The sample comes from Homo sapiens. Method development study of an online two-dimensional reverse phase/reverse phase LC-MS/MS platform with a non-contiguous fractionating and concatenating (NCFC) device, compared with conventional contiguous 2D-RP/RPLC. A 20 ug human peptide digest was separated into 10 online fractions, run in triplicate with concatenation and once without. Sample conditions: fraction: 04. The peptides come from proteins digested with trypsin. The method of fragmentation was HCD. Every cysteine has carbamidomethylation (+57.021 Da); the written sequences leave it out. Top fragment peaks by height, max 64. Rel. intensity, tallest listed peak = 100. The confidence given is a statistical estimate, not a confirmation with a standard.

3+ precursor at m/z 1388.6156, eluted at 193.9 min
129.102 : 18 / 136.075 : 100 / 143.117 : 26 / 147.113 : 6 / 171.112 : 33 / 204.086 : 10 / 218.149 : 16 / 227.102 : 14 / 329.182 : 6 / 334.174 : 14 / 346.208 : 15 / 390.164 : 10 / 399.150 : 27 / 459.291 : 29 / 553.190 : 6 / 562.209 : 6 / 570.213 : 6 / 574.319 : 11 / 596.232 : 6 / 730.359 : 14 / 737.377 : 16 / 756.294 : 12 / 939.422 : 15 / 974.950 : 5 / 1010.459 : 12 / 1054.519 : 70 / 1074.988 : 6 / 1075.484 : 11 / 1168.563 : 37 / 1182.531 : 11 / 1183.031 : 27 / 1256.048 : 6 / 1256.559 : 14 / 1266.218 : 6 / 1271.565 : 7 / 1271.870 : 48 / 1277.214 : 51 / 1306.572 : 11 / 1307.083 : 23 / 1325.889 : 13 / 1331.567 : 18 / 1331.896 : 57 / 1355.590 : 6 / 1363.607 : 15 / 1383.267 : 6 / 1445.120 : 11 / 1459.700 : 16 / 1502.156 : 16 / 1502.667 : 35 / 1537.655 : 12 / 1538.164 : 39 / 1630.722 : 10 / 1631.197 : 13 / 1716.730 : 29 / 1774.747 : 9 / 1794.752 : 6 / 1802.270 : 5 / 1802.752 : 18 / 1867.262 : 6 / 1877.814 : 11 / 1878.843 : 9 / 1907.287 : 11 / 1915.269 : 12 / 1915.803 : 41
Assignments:
- 147.113: y1+
- 218.149: y2+
- 346.208: y3+
- 459.291: y4+
- 574.319: y5+
- 737.377: y6+
- 1054.519: y9+
- 1168.563: y10+
- 1459.700: y12+
- 730.359: y12++
- 1877.814: y16+
- 939.422: y16++
- 974.950: y17++
- 1010.459: y18++
- 1074.988: y19++
- 1182.531: y22++
- 1256.048: y23++
- 1306.572: y24++
- 1363.607: y25++
- 1445.120: y26++
- 1502.667: y27++
- 1538.164: y28++
- 1631.197: y29++
- 1716.730: y31++
- 1802.752: y33++
- 1867.262: y34++
- 1915.803: y35++
- 1331.896: y36+++
- 171.112: b2+
- 334.174: b3+
- 129.102: y1-H2O+
- 329.182: y3-NH3+
- 1907.287: y35-NH3++
- 143.117: a2+
- 227.102: PE internal
- 390.164: YPE internal
- 399.150: PEGD internal
- 570.213: PEGDGN internal
- 596.232: PGYYD internal
- 136.075: Y immonium
- 1075.484: y19++ M+1
- 1183.031: y22++ M+1
- 1256.559: y23++ M+1
- 1307.083: y24++ M+1
Leading candidate: AVYPEGDGNWAN[+0.9840]YNTFGSAEAATSDDYKNPGYYDIQAK
Reliability: about even
Close rivals: AVYPEGDGNWANYNTFGSAEAATSDDYKNPGYYDIQAK via the M+1 peak (less likely); AVYPEGDGN[+0.9840]WANYNTFGSAEAATSDDYKNPGYYDIQAK (less likely)
Protein: Intelectin-1 (ITLN1, Q8WWA0); Organism: Homo sapiens; Precursor neutral mass: 4162.825 Da